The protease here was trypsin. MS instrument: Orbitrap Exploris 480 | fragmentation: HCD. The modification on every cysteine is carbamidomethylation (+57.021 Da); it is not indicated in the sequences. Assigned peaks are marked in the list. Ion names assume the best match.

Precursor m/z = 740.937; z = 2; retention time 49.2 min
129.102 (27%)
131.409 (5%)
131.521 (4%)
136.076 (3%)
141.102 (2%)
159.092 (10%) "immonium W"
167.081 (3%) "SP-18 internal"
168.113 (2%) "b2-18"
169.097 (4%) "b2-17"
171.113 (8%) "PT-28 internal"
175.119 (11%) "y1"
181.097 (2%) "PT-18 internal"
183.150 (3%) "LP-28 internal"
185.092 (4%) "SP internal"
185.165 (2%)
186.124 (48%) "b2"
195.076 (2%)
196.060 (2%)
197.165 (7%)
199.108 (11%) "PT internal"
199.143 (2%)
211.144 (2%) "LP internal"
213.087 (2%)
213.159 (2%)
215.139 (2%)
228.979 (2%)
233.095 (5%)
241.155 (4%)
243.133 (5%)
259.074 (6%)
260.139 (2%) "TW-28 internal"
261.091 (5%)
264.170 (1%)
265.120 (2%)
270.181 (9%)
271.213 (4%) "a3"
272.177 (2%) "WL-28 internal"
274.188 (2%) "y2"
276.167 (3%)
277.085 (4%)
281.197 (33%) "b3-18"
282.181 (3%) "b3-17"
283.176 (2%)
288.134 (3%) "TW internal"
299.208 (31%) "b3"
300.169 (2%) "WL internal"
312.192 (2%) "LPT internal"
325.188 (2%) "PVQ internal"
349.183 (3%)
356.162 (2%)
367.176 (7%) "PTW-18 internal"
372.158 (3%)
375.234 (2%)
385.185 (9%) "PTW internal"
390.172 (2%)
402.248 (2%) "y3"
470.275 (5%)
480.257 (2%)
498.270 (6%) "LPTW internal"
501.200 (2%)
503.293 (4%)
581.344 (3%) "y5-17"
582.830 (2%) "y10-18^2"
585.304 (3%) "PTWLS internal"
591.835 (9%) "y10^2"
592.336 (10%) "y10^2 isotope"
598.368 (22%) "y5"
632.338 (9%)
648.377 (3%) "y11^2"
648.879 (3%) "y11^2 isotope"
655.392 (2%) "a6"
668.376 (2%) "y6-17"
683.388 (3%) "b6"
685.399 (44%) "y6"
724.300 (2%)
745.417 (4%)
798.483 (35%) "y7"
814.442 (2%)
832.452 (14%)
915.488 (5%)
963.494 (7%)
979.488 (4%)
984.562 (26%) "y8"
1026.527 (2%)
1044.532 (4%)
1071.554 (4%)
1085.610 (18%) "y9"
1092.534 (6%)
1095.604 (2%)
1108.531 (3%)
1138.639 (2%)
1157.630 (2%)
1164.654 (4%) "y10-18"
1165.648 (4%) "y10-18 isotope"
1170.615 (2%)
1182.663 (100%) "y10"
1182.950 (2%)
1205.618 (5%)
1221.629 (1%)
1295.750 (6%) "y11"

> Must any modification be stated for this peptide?
No, none.

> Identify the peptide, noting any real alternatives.
GKLPTWLSPVQVR
Reliability: 0.99
Next best: none close

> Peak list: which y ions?
y1, y2, y3, y5, y6, y7, y8, y9, y10 and y11.

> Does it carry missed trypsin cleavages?
The chain stayed uncut after K2, which makes 1.

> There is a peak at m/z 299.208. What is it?
The ion at m/z 299.208 is b3, corresponding to the first 3 residues (GKL), charge 1+.

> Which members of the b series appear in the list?
b2, b3 and b6.